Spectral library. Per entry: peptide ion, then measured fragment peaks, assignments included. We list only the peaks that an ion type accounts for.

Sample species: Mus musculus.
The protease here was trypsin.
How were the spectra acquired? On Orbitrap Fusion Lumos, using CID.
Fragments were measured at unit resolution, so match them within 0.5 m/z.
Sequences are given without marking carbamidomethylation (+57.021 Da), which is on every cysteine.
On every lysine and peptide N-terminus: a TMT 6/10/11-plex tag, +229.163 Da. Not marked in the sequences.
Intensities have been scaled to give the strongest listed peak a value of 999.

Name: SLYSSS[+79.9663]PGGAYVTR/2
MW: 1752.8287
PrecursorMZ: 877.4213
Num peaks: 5
593.4 23 b3
666.4 21 y6
828.6 999 precursor-H3PO4++
836.5 226 b6-H3PO4
837.5 145 b6-H3PO4 13C
Confidence: 95%

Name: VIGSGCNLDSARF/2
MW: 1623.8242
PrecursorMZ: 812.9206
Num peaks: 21
301.2 107 a1
329.2 289 b1
376.3 533 y3-NH3
442.3 195 b2
480.2 726 y4
481.2 98 y4 13C
499.3 85 b3
586.4 92 b4
730.4 213 b12++
786.4 111 b6-NH3
804.0 331 precursor-H2O++
917.4 150 b7
1030.6 129 b8
1039.5 123 y9
1126.4 93 y10
1145.5 999 b9
1146.5 254 b9 13C
1183.5 511 y11
1184.4 176 y11 13C
1296.5 654 y12
1297.5 177 y12 13C
Confidence: 99%